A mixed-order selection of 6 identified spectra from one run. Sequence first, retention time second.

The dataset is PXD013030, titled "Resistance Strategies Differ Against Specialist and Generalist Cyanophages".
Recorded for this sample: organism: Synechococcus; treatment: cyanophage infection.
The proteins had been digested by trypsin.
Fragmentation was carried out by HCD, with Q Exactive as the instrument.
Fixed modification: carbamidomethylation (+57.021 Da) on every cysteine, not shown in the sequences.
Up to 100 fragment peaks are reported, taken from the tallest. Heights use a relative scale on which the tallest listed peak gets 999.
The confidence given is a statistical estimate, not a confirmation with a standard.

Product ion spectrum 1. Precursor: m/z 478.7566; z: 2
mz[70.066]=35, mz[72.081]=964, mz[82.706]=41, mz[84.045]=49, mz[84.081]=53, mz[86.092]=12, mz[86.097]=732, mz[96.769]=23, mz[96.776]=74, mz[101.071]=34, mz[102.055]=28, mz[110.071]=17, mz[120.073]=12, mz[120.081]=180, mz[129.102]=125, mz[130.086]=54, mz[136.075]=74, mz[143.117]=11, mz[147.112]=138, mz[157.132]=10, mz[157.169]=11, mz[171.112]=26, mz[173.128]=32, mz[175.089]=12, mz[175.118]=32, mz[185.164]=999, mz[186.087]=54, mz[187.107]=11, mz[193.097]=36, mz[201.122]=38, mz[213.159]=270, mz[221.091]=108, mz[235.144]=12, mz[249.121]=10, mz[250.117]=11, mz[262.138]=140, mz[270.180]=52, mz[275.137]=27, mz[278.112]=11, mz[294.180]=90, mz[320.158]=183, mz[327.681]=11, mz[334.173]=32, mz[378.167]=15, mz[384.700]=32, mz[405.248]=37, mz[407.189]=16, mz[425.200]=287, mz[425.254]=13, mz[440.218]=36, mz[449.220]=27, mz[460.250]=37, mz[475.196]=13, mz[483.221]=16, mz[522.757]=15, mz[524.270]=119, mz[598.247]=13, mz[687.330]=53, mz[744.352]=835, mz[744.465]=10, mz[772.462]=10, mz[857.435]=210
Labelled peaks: 72.081 is imm(V), 84.081 is imm(K-17), 86.097 is imm(L/I), 129.102 is y1-18, 130.086 is y1-17, 136.075 is imm(Y), 143.117 is internal LG-28, 147.112 is y1, 171.112 is internal LG, 185.164 is a2, 193.097 is internal GY-28, 213.159 is b2, 221.091 is internal GY, 262.138 is y2, 270.180 is b3, 320.158 is internal GYV, 334.173 is internal LGY, 407.189 is y3-18, 425.200 is y3, 483.221 is internal GYVY, 524.270 is y4, 687.330 is y5, 744.352 is y6, 857.435 is y7
Suggested sequence: VLGYVYDK
Reliability: very high, 99%
Alternative assignments: none
tR = 114.2 min

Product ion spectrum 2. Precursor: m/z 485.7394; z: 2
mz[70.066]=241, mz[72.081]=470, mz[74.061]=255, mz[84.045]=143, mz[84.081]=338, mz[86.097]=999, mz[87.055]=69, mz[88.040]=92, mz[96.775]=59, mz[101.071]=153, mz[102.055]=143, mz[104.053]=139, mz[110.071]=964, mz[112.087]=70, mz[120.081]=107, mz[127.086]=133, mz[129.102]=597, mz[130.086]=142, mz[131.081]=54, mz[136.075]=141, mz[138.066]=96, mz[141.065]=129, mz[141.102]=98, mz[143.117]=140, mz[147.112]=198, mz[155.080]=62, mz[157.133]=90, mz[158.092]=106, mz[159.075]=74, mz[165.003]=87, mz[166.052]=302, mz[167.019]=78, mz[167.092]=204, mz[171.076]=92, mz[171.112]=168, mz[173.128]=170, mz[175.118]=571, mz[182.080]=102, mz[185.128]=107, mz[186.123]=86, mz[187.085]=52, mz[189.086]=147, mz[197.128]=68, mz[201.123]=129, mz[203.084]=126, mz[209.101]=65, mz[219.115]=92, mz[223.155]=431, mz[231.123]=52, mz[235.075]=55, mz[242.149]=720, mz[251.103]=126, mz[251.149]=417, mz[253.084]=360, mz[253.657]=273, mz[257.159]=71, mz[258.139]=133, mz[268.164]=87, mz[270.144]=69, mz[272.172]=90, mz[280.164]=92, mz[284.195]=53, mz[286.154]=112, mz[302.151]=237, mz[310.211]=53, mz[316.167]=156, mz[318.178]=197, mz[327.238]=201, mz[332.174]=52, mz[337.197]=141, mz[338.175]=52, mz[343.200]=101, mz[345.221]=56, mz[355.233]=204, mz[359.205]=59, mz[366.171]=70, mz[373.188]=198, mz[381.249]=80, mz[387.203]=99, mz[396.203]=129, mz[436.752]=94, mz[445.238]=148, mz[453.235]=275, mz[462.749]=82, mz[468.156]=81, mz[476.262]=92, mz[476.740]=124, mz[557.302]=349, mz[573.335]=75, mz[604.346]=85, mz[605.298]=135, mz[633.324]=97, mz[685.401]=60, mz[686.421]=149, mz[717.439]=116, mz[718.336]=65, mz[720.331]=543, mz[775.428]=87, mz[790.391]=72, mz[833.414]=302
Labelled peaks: 72.081 is imm(V), 84.045 is imm(E-18), 86.097 is imm(L/I), 88.040 is imm(D), 102.055 is imm(E), 104.053 is imm(M), 110.071 is imm(H), 112.087 is imm(R-17), 158.092 is y1-17, 175.118 is y1, 223.155 is a2, 251.149 is b2, 302.151 is internal MVA, 345.221 is y3, 366.171 is b3, 476.262 is y4, 476.740 is precursor-18^2+, 605.298 is y5, 720.331 is y6, 833.414 is y7
Suggested sequence: HLDEMVAR
Reliability: very high, 99%
Alternative assignments: none
tR = 71.0 min

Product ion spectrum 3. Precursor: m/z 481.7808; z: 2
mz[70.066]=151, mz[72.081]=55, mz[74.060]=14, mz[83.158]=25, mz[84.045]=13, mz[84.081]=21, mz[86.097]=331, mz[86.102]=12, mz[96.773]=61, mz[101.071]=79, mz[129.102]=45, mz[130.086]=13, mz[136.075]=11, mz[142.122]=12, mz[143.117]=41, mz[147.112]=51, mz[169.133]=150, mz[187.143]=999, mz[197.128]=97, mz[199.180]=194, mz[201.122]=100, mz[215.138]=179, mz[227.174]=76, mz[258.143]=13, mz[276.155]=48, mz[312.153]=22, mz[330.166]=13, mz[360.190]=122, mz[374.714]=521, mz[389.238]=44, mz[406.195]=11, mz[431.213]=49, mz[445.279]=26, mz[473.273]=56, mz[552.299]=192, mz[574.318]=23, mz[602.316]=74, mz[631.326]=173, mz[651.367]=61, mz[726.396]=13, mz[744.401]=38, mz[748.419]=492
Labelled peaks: 70.066 is imm(P), 72.081 is imm(V), 74.060 is a1, 84.045 is imm(E-18), 84.081 is imm(K-17), 86.097 is imm(L/I), 129.102 is y1-18, 130.086 is y1-17, 136.075 is imm(Y), 147.112 is y1, 187.143 is a2, 197.128 is b2-18, 215.138 is b2, 258.143 is y2-18, 276.155 is y2, 360.190 is internal PVY, 374.714 is y6^2+, 389.238 is y3, 406.195 is internal YLE, 473.273 is internal LPVY, 552.299 is y4, 574.318 is b5, 602.316 is internal PVYLE, 651.367 is y5, 748.419 is y6
Suggested sequence: TLPVYLEK
Reliability: very high, 99%
Alternative assignments: none
tR = 131.5 min

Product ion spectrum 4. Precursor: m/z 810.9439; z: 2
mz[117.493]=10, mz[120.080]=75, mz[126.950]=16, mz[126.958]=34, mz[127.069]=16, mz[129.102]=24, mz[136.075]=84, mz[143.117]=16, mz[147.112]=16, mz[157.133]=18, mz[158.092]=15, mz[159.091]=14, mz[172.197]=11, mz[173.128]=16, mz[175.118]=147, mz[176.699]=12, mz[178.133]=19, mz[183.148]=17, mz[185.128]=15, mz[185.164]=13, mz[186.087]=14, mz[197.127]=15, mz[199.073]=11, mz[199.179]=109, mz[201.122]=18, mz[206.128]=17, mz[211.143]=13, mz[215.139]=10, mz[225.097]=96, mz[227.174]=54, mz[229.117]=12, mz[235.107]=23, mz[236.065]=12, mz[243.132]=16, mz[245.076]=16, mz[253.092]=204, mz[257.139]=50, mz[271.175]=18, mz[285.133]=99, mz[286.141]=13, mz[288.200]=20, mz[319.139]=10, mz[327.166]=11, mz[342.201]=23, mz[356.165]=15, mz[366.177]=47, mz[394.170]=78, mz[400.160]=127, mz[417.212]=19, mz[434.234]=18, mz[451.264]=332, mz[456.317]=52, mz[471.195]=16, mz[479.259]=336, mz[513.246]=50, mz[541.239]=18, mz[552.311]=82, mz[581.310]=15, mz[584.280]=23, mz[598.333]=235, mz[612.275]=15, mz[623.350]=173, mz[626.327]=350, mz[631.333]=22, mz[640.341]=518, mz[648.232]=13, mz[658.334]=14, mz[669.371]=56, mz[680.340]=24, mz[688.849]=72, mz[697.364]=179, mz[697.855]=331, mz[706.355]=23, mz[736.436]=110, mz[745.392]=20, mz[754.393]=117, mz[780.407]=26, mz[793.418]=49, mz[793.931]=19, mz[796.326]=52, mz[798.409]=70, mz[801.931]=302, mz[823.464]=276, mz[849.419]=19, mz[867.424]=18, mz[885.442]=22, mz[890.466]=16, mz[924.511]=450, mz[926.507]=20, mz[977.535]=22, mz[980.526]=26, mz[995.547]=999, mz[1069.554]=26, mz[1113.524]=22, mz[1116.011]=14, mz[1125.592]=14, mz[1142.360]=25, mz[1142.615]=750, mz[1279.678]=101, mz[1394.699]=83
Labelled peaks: 120.080 is imm(F), 136.075 is imm(Y), 157.133 is internal IA-28, 158.092 is y1-17, 173.128 is internal SI-28, 175.118 is y1, 185.128 is internal IA, 199.179 is a2, 201.122 is internal SI, 225.097 is internal DH-28, 227.174 is b2, 229.117 is internal LD, 253.092 is internal DH, 257.139 is internal HF-28, 271.175 is y2-17, 285.133 is internal HF, 288.200 is y2, 342.201 is b3, 366.177 is internal LDH, 400.160 is internal DHF, 434.234 is y3-17, 451.264 is y3, 471.195 is internal DHFA, 479.259 is b4, 513.246 is internal LDHF, 552.311 is y4, 598.333 is a5, 623.350 is y5, 626.327 is b5, 631.333 is y11-18^2+, 640.341 is y11^2+, 658.334 is b12-18^2+, 669.371 is a6, 688.849 is y12-18^2+, 697.364 is b6, 697.855 is y12^2+, 736.436 is y6, 745.392 is y13-18^2+, 754.393 is y13^2+, 780.407 is b7-18, 798.409 is b7, 801.931 is precursor-18^2+, 823.464 is y7, 867.424 is b8-18, 885.442 is b8, 924.511 is y8, 977.535 is y9-18, 995.547 is y9, 1069.554 is b10, 1125.592 is y10-17, 1142.615 is y10, 1279.678 is y11, 1394.699 is y12
Suggested sequence: LLDHFATSIATYLR
Reliability: high, 90%
Alternative assignments: none
tR = 206.4 min

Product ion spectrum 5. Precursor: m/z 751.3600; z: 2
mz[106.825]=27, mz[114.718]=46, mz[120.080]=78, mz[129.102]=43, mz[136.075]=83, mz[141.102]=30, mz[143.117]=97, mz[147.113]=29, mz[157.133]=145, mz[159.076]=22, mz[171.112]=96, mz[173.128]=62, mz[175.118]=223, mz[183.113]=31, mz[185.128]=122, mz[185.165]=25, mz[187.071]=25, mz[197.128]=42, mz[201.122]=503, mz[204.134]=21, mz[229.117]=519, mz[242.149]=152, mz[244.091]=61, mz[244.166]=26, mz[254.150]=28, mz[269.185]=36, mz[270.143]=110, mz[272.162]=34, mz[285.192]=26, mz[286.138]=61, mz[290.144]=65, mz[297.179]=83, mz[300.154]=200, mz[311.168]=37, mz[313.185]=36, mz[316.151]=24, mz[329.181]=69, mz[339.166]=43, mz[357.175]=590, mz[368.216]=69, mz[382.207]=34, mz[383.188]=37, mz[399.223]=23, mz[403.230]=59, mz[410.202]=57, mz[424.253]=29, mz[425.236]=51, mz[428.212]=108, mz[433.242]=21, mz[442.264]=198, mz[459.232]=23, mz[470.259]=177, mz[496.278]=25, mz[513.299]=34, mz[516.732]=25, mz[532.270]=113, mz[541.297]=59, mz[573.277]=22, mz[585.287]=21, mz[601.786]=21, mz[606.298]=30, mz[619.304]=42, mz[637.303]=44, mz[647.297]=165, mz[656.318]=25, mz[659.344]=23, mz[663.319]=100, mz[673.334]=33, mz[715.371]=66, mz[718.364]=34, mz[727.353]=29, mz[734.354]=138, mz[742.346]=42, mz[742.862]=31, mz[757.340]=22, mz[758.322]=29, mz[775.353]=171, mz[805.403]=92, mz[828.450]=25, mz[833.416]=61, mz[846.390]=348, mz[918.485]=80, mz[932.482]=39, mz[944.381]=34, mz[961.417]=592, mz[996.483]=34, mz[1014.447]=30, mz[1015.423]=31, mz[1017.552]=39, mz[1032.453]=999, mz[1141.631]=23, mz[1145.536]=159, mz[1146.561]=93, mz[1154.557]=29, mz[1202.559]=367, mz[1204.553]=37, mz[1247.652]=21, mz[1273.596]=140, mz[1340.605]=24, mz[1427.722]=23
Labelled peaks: 143.117 is internal GL-28, 157.133 is internal LA-28, 159.076 is internal AD-28, 171.112 is internal GL, 175.118 is y1, 185.128 is internal LA, 187.071 is internal AD, 201.122 is a2, 229.117 is b2, 242.149 is internal LAG, 244.091 is internal QD, 272.162 is a3, 290.144 is y2, 300.154 is b3, 313.185 is internal AGLA, 329.181 is a4, 339.166 is b4-18, 357.175 is b4, 403.230 is y3, 442.264 is a5, 470.259 is b5, 513.299 is a6, 516.732 is y9^2+, 532.270 is y4, 541.297 is b6, 573.277 is y10^2+, 601.786 is y11^2+, 637.303 is y12^2+, 647.297 is y5, 656.318 is b7, 727.353 is b8, 742.346 is precursor-18^2+, 757.340 is y6-18, 758.322 is y6-17, 775.353 is y6, 846.390 is y7, 961.417 is y8, 1014.447 is y9-18, 1015.423 is y9-17, 1032.453 is y9, 1145.536 is y10, 1202.559 is y11, 1273.596 is y12
Suggested sequence: DLAGLADAQDELDR
Reliability: very high, 99%
Alternative assignments: none
tR = 167.3 min

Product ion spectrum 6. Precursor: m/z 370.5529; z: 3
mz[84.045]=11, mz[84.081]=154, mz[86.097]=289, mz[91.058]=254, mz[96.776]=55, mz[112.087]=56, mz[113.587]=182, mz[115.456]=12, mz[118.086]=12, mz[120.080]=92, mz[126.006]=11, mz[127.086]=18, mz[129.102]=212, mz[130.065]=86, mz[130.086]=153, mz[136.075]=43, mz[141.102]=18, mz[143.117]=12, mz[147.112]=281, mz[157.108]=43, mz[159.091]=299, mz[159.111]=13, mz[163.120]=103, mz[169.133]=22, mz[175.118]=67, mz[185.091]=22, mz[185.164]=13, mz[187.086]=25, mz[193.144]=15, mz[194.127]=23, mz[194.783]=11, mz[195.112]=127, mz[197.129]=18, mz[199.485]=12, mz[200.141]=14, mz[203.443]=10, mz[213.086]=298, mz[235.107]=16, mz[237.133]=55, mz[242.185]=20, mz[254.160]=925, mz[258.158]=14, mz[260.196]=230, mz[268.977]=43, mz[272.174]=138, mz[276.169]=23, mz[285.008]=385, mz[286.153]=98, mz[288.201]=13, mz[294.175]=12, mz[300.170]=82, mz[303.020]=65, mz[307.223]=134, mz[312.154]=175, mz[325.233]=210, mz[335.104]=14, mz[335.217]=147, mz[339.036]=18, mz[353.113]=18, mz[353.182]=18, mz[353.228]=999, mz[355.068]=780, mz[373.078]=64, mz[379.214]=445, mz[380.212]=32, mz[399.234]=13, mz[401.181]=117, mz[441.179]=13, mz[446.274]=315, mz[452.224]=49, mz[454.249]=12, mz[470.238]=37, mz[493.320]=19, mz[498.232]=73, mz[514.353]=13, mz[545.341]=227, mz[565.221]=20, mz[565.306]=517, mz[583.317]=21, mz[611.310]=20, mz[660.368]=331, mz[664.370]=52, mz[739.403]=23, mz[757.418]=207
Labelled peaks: 84.081 is imm(K-17), 86.097 is imm(L/I), 112.087 is imm(R-17), 129.102 is y1-18, 130.086 is y1-17, 147.112 is y1, 159.091 is imm(W), 169.133 is internal PV-28, 185.091 is internal PD-28, 197.129 is internal PV, 213.086 is internal PD, 237.133 is b2-17, 242.185 is y2-18, 254.160 is b2, 258.158 is internal VW-28, 260.196 is y2, 272.174 is internal WL-28, 286.153 is internal VW, 300.170 is internal WL, 312.154 is internal VPD, 325.233 is a3, 335.217 is b3-18, 353.228 is b3, 379.214 is y6^2+, 399.234 is internal VWL, 401.181 is internal DVW, 446.274 is y3, 498.232 is internal PDVW, 545.341 is y4, 565.306 is b5, 660.368 is y5, 664.370 is b6, 739.403 is y6-18, 757.418 is y6
Suggested sequence: RPVPDVWLK
Reliability: very high, 99%
Alternative assignments: none
tR = 131.4 min